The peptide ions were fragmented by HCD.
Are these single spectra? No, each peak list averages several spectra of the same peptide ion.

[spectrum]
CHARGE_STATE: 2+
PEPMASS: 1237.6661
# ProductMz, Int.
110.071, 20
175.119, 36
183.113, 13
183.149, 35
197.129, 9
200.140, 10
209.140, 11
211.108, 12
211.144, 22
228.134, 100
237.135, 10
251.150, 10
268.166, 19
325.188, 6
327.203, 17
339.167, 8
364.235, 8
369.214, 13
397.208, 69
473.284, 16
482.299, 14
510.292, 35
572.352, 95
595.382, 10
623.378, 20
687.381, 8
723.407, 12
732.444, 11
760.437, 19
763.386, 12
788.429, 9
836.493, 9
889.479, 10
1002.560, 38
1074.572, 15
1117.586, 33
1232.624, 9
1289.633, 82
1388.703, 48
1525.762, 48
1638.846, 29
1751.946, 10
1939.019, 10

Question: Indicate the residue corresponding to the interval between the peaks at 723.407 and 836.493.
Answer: The interval measures 113.086 and matches leucine or isoleucine (L/I), residue mass 113.084.

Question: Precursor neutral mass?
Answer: Result 2473.318 Da; calc: (m/z − 1.00728) × 2.

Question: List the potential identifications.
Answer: LNVPIGEILHVGDDLTTDVGGAIR
How sure: 0.99
Not ruled out: nothing close

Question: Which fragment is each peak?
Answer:
Imm-H: 110.071
y1: 175.119
int PI-CO: 183.149
int VP: 197.129
a2: 200.140
int HV-CO: 209.140
b2-NH3: 211.108
int PI: 211.144
b2: 228.134
int HV: 237.135
int LH: 251.150
int PIG: 268.166
b3: 327.203
int ILH: 364.235
int PIGE: 397.208
y5: 473.284
int PIGEI: 510.292
y6: 572.352
int PIGEIL: 623.378
y7: 687.381
b7: 723.407
y15++: 763.386
y8: 788.429
b8: 836.493
y9: 889.479
y10: 1002.560
y21++: 1074.572
y11: 1117.586
y12: 1232.624
y13: 1289.633
y14: 1388.703
y15: 1525.762
y16: 1638.846
y17: 1751.946

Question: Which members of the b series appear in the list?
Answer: b2, b3, b7 and b8.

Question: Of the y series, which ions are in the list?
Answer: y1, y5, y6, y7, y8, y9, y10, y11, y12, y13, y14, y15, y16, y17 and y21.

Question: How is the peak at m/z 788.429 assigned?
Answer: m/z 788.429 is due to y8, that is, the last 8 residues (TDVGGAIR), charge 1+.

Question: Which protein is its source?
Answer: 5-amino-6-(5-phospho-D-ribitylamino)uracil phosphatase YigB (yigB, P0ADP0), residues 176 to 199.